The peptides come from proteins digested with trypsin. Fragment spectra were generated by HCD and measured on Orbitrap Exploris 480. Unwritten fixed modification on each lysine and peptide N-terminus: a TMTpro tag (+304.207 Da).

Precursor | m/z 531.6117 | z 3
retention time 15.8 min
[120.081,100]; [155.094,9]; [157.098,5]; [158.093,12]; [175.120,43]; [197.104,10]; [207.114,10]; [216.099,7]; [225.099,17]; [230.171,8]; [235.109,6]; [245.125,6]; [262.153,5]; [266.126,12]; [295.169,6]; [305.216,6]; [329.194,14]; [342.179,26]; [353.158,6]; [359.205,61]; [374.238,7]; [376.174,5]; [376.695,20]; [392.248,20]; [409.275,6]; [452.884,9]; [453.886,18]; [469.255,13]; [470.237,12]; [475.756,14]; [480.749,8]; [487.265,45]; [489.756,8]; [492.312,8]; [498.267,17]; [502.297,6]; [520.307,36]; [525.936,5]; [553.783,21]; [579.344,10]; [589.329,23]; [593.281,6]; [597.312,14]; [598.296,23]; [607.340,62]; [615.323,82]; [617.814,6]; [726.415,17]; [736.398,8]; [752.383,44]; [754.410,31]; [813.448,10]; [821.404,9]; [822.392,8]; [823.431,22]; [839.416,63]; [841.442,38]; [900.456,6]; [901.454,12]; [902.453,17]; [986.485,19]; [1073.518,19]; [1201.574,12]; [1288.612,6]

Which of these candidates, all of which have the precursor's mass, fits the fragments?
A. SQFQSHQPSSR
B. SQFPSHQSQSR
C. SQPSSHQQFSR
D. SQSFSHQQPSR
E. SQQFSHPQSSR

Candidate D.

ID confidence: very high
Peak annotations: 120.081 Imm-F; 158.093 y1-NH3; 175.120 y1; 197.104 int SH-CO; 207.114 int SF-CO; 216.099 int QS; 225.099 int SH; 235.109 int SF; 245.125 y2-NH3; 262.153 y2; 266.126 int HQ; 305.216 cleaved tag; 342.179 y3-NH3; 353.158 int SHQ; 359.205 y3; 376.695 y6++; 392.248 b1; 469.255 y4-H2O; 470.237 y4-NH3; 480.749 b6-H2O++; 487.265 y4; 489.756 b6++; 492.312 a2; 502.297 b2-H2O; 520.307 b2; 525.936 p-NH3+++; 553.783 b7++; 579.344 a3; 589.329 b3-H2O; 597.312 y5-H2O; 598.296 y5-NH3; 607.340 b3; 615.323 y5; 617.814 b8++; 726.415 a4; 736.398 b4-H2O; 752.383 y6; 754.410 b4; 813.448 a5; 821.404 y7-H2O; 822.392 y7-NH3; 823.431 b5-H2O; 839.416 y7; 841.442 b5; 986.485 y8; 1073.518 y9; 1201.574 y10